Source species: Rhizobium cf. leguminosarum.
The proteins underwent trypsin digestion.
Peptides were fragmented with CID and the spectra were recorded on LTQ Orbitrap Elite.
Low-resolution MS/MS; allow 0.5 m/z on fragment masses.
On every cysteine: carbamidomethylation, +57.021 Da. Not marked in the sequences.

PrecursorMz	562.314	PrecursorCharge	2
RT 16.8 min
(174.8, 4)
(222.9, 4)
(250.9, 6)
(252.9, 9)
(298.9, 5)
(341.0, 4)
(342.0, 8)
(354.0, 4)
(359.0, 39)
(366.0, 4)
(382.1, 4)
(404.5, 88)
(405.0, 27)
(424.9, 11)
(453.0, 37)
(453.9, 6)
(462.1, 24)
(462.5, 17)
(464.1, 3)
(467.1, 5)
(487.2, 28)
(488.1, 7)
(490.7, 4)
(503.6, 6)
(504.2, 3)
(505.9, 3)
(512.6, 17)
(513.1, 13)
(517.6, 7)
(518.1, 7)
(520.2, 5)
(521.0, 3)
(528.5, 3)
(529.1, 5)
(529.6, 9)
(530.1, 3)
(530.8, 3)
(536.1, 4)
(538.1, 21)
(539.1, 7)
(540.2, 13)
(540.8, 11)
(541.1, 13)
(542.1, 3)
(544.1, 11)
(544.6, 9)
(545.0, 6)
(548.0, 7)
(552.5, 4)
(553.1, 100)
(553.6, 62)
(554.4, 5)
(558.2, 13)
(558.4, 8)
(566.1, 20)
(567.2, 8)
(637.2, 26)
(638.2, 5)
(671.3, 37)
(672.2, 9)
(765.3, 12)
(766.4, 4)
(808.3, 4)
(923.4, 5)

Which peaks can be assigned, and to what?
m/z 341.0: y3-18
m/z 342.0: y3-17
m/z 359.0: y3
m/z 404.5: y7(2+)
m/z 453.0: b4
m/z 453.9: b4+i
m/z 462.1: y8(2+)
m/z 487.2: y4
m/z 488.1: y4+i
m/z 512.6: y9(2+)
m/z 540.2: y5-18
m/z 553.1: p-18(2+)
m/z 558.2: y5
m/z 566.1: b5
m/z 567.2: b5+i
m/z 637.2: b6
m/z 638.2: b6+i
m/z 671.3: y6
m/z 672.2: y6+i
m/z 765.3: b7
m/z 766.4: b7+i
m/z 808.3: y7
m/z 923.4: y8

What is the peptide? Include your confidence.
VTDHIAKPSR
Posterior probability: 0.99

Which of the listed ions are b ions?
b4, b5, b6 and b7.

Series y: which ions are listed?
y3, y4, y5, y6, y7, y8 and y9.